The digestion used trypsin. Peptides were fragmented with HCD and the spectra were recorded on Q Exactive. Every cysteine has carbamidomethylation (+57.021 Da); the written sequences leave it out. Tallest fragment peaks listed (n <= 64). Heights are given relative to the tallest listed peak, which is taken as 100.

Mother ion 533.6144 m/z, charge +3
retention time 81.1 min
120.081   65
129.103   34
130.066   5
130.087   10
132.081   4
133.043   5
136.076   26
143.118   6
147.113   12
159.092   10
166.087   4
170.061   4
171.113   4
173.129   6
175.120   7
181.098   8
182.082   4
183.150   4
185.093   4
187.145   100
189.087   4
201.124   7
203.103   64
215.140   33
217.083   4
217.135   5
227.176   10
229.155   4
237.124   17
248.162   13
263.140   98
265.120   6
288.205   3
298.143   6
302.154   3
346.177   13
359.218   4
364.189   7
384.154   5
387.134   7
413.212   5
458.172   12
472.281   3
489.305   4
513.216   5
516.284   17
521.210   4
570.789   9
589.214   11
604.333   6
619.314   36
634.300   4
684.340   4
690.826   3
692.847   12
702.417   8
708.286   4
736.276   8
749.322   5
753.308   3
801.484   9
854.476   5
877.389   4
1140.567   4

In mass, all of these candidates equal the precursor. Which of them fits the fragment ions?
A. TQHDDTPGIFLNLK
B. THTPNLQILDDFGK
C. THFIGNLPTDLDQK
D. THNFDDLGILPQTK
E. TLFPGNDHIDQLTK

Which one? E, TLFPGNDHIDQLTK.

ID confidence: 99%
Fragment assignments: imm(F) at 120.081, y1-H2O at 129.103, y1-NH3 at 130.087, y1 at 147.113, a2 at 187.145, b2 at 215.140, y2 at 248.162, internal-PGND at 384.154, y11^3 at 413.212, y4-NH3 at 472.281, y4 at 489.305, b5 at 516.284, internal-PGNDH at 521.210, y10^2 at 570.789, y5 at 604.333, y11^2 at 619.314, internal-PGNDHI at 634.300, y12-NH3^2 at 684.340, y12^2 at 692.847, y7 at 854.476, y10 at 1140.567